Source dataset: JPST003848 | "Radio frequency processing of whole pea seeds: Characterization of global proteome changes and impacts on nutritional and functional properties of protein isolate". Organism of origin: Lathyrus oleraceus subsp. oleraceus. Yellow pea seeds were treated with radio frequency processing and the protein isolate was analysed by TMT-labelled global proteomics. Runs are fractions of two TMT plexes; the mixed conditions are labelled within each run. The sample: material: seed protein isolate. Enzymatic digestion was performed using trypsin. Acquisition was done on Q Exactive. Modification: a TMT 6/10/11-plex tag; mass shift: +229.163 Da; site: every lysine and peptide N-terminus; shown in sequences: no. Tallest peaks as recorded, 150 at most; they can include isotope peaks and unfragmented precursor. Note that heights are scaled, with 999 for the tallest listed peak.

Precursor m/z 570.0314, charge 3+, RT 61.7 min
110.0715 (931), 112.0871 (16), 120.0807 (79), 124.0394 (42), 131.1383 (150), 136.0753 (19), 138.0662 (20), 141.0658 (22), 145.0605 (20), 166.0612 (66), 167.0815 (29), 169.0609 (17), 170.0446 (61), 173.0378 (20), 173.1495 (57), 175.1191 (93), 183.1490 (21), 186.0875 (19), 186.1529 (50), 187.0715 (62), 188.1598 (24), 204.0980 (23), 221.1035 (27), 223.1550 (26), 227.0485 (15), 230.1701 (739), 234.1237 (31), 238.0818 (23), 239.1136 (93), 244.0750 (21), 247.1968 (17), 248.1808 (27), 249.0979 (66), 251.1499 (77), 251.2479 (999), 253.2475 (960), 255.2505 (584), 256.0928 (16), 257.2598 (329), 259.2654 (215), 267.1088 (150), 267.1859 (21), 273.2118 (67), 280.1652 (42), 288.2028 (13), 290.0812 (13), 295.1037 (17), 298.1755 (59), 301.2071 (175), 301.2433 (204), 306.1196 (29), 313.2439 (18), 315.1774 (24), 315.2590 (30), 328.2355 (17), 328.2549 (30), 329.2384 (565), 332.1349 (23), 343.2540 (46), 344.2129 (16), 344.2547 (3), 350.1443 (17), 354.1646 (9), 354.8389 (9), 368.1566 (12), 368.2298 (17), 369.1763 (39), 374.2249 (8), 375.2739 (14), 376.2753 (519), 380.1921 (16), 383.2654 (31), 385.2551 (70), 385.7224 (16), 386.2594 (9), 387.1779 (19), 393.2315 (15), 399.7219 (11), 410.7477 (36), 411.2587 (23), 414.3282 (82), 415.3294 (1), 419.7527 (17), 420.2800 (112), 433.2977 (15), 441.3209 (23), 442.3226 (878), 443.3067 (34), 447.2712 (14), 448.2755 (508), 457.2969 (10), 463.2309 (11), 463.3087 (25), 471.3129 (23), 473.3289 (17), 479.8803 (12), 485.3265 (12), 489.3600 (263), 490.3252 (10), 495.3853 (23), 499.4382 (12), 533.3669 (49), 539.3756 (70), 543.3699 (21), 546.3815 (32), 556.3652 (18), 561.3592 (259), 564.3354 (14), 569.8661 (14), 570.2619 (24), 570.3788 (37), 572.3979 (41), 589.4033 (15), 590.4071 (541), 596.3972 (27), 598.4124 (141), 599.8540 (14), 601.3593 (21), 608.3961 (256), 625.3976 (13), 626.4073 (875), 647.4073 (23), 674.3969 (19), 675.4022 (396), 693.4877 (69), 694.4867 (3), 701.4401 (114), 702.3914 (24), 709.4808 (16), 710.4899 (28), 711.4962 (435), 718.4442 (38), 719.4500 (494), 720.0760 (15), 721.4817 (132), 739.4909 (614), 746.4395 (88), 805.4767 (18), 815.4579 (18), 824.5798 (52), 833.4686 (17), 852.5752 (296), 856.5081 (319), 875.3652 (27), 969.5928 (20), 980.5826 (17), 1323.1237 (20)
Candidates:
1. VLPSIIHETLK (0.99)
Theoretical neutral mass: 1707.0700 Da
Precursor mass error: +1.4 ppm
Explained intensity: 57%
Backbone bonds with an ion: 10 of 10
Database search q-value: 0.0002
Residues whose order the peaks leave open: none
Peak assignments: 110.0715 is Imm-H, 131.1383 is reporter, 223.1550 is int. IH-28, 230.1701 is cleaved tag, 239.1136 is int. HE-28, 249.0979 is int. HE-18, 251.1499 is int. IH, 267.1088 is int. HE, 280.1652 is int. LPS-18, 298.1755 is int. LPS, 301.2433 is a1, 329.2384 is b1, 350.1443 is int. HET-18, 368.1566 is int. HET, 376.2753 is y1, 380.1921 is int. IHE, 411.2587 is int. LPSI, 414.3282 is a2, 415.3294 is a2 M+1, 419.7527 is y5-18(2+), 442.3226 is b2, 489.3600 is y2, 539.3756 is b3, 572.3979 is y3-18, 590.4071 is y3, 598.4124 is a4, 601.3593 is b9-18(2+), 608.3961 is b4-18, 626.4073 is b4, 701.4401 is y4-18, 711.4962 is a5, 719.4500 is y4, 721.4817 is b5-18, 739.4909 is b5, 824.5798 is a6, 852.5752 is b6, 856.5081 is y5, 969.5928 is y6